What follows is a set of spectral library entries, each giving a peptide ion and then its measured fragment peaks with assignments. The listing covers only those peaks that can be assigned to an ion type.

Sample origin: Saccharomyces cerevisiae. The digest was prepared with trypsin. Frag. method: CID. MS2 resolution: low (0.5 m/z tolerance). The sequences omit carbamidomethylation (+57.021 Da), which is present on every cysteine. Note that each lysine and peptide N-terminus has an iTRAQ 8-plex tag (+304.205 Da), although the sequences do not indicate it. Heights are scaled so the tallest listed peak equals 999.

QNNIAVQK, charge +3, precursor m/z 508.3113
{290.1, 127} "y_2^2"
{339.7, 227} "y_3^2"
{375.2, 126} "y_4^2"
{387.6, 182} "b_4^2"
{423.3, 396} "b_5^2"
{451.2, 271} "y_1"
{452.3, 42} "y_1 M+1"
{472.7, 999} "b_6^2"
{502.2, 72} "parent-H2O^3"
{536.8, 135} "b_7^2"
{579.3, 377} "y_2"
{580.3, 55} "y_2 M+1"
{661.3, 34} "b_3"
{678.5, 96} "y_3"
{749.4, 65} "y_4"
{750.5, 12} "y_4 M+1"
{774.4, 91} "b_4"
{775.5, 18} "b_4 M+1"
{845.4, 161} "b_5"
{846.5, 25} "b_5 M+1"
{944.6, 52} "b_6"
Match confidence: very high

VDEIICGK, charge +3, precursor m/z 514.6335
{334.7, 999} "y_3^2"
{381.3, 108} "b_4^2"
{391.1, 311} "y_4^2"
{437.7, 886} "b_5^2"
{451.2, 103} "y_1"
{508.2, 298} "y_2"
{546.1, 142} "b_7^2"
{648.3, 54} "b_3"
{668.4, 404} "y_3"
{761.5, 445} "b_4"
{856.5, 21} "b_5-H2O"
{874.5, 492} "b_5"
{875.7, 87} "b_5 M+1"
Match confidence: very high

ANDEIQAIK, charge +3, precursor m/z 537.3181
{373.4, 33} "y_4-H2O^2"
{382.3, 93} "y_4^2"
{424.3, 140} "b_5^2"
{451.2, 495} "y_1"
{452.2, 104} "y_1 M+1"
{488.3, 148} "b_6^2"
{524.0, 773} "b_7^2"
{564.3, 224} "y_2"
{565.3, 60} "y_2 M+1"
{580.5, 999} "b_8^2"
{635.4, 75} "y_3"
{636.5, 24} "y_3 M+1"
{734.3, 39} "b_4"
{763.3, 12} "y_4"
{847.3, 53} "b_5"
{848.3, 19} "b_5 M+1"
{1046.4, 11} "b_7"
Match confidence: very high

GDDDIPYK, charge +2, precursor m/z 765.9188
{362.1, 40} "b_1"
{451.2, 265} "y_1"
{477.1, 107} "b_2"
{592.2, 255} "b_3"
{707.2, 873} "b_4"
{708.2, 48} "b_4 M+1"
{711.3, 999} "y_3"
{756.8, 59} "parent-H2O^2"
{792.3, 34} "a_5"
{820.3, 671} "b_5"
{821.3, 42} "b_5 M+1"
{824.5, 525} "y_4"
{917.2, 26} "b_6"
{939.5, 207} "y_5"
{1054.5, 137} "y_6"
{1080.4, 106} "b_7"
Match confidence: very high

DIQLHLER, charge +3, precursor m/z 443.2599
{175.1, 156} "y_1"
{277.7, 383} "y_4^2"
{304.1, 140} "y_2"
{334.2, 162} "y_5^2"
{389.4, 142} "y_6-H2O^2"
{398.2, 24} "y_6^2"
{417.1, 475} "y_3"
{418.1, 100} "y_3 M+1"
{420.2, 909} "b_1"
{421.2, 93} "b_1 M+1"
{437.5, 220} "parent-H2O^3"
{454.8, 999} "y_7^2"
{456.2, 368} "b_5^2"
{512.7, 78} "b_6^2"
{533.2, 303} "b_2"
{534.1, 63} "b_2 M+1"
{554.2, 894} "y_4"
{555.3, 174} "y_4 M+1"
{577.3, 239} "b_7^2"
{661.4, 543} "b_3"
{662.6, 49} "b_3 M+1"
{667.2, 491} "y_5"
{668.3, 126} "y_5 M+1"
{774.5, 395} "b_4"
{775.5, 69} "b_4 M+1"
{795.4, 41} "y_6"
{908.4, 33} "y_7"
Match confidence: very high

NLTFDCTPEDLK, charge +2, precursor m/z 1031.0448
{532.5, 78} "b_2"
{564.2, 488} "y_2"
{633.4, 130} "b_3"
{780.2, 166} "b_4"
{808.5, 99} "y_4"
{895.3, 731} "b_5"
{905.5, 999} "y_5"
{988.4, 112} "y_6-H2O"
{1006.5, 88} "y_6"
{1021.9, 289} "parent-H2O^2"
{1055.5, 153} "b_6"
{1139.4, 113} "b_7-NH3"
{1156.4, 511} "b_7"
{1166.6, 617} "y_7"
{1264.5, 77} "y_8-NH3"
{1428.6, 247} "y_9"
{1497.8, 391} "b_10"
{1498.6, 82} "b_10 M+1"
{1529.6, 143} "y_10"
{1610.6, 217} "b_11"
Match confidence: very high